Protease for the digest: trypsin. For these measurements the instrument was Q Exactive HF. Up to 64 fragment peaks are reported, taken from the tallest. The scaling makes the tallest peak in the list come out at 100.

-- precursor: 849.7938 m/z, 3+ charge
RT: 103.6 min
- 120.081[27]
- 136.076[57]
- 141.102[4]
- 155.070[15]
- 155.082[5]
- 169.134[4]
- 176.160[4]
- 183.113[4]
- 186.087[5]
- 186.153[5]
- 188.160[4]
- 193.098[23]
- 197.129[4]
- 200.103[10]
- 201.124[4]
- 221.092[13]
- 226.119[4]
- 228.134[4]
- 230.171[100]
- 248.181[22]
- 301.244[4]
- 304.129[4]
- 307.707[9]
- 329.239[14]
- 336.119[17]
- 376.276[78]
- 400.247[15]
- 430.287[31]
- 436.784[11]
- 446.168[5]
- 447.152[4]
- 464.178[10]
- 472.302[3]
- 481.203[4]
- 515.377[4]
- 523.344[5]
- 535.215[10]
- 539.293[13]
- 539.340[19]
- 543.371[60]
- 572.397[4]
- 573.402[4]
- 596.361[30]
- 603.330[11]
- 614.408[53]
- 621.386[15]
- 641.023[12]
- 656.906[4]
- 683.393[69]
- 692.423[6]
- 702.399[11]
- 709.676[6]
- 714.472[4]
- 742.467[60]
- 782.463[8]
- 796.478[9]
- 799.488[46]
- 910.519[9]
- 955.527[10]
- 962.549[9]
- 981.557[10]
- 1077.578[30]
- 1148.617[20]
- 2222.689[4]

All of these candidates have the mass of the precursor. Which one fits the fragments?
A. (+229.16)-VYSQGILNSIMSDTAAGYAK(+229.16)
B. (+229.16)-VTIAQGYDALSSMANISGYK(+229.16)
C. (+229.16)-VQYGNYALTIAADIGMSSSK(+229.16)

Result: B, (+229.16)-VTIAQGYDALSSMANISGYK(+229.16).

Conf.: 90%
Ions assigned:
immonium Y: 136.076
internal LS-H2O: 183.113
internal QG: 186.087
internal GY-CO: 193.098
internal AQ: 200.103
internal LS: 201.124
internal GY: 221.092
internal NI: 228.134
whole tag: 230.171
a1: 301.244
b1: 329.239
internal GYD: 336.119
y1: 376.276
b2: 430.287
internal QGYD: 464.178
a3: 515.377
y2: 539.340
b3: 543.371
y3: 596.361
b4: 614.408
y4: 683.393
a5: 714.472
b5: 742.467
b6-NH3: 782.463
y5: 796.478
b6: 799.488
y6: 910.519
b7: 962.549
y7: 981.557
b8: 1077.578
b9: 1148.617